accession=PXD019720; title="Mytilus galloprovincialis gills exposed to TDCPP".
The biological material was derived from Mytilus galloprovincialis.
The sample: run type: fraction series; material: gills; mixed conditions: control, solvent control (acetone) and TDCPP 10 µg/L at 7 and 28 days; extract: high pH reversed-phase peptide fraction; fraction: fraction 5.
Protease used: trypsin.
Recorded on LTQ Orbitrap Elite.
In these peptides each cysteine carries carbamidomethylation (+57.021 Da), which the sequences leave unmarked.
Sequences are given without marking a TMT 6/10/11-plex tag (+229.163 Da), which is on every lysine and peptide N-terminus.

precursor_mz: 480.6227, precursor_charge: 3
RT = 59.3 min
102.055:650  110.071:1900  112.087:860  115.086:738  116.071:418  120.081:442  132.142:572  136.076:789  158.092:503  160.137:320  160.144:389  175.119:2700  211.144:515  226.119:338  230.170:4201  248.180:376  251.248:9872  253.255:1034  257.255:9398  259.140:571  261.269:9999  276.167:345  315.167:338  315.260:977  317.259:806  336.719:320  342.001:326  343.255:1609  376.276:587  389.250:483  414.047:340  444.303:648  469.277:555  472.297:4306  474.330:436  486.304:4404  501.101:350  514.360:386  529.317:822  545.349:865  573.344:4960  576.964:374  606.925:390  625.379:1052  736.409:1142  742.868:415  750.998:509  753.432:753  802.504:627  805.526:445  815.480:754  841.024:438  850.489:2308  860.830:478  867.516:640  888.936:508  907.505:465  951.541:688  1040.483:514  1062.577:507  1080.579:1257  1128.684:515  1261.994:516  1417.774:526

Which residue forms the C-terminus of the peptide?
R (arginine).

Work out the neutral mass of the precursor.
Computed: 1438.846 Da. Method: (m/z − 1.00728) × 3.

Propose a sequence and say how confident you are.
1) LETPQRPITR: secure, 99%

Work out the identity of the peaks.
- imm E, 102.06
- imm R-NH3, 112.09
- y(1)-NH3, 158.09
- y(1), 175.12
- whole tag, 230.17
- y(2)-NH3, 259.14
- y(2), 276.17
- a(1), 315.26
- b(1), 343.26
- y(3), 389.25
- a(2), 444.30
- y(4)-NH3, 469.28
- b(2), 472.30
- y(4), 486.30
- a(3), 545.35
- b(3), 573.34
- y(5)-NH3, 625.38
- y(6)-NH3, 753.43
- y(7)-NH3, 850.49
- y(7), 867.52
- y(8)-NH3, 951.54
- y(9)-NH3, 1080.58

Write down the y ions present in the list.
y1, y2, y3, y4 and y7.

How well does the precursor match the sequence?
Compared with the calculated m/z (480.6226), the error amounts to +0.3 ppm.

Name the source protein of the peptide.
Uncharacterized protein (MGAL_10B031123, A0A8B6G7P5), residues 1418 to 1427.